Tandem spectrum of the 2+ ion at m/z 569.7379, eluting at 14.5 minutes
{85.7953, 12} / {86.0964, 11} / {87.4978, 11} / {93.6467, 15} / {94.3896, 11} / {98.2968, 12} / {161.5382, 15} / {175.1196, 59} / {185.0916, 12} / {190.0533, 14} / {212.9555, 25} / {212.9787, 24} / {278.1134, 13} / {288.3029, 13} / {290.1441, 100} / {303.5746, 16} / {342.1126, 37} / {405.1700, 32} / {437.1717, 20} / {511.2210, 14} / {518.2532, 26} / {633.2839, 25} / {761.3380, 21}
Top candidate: ETM[Oxidation]QDLN[Deamidated]DR
Chance of being right: 0.99
Alternatives: none
Modifications: oxidation on M3 and deamidation on N7 | Calculated monoisotopic mass: 1137.4608 Da | Backbone bonds with an ion: 6 of 8 | Species: Bos taurus | Measured neutral mass: 1137.461 Da | Order taken from the database: E1-M3
Matched peaks: y2+ at 290.1441, y1+ at 175.1196, y3+ at 405.1700, y4+ at 518.2532, y5+ at 633.2839, y6+ at 761.3380, imm. L/I at 86.0964

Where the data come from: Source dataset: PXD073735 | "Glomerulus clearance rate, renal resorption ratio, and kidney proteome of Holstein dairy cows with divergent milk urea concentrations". The sample analysed here came from Bos taurus. Conditions of this sample: strain: German Holstein; material: kidney cortex and medulla; medium: total mixed ration, 15% crude protein. The protease here was trypsin. Note that the instrument was Q Exactive HF.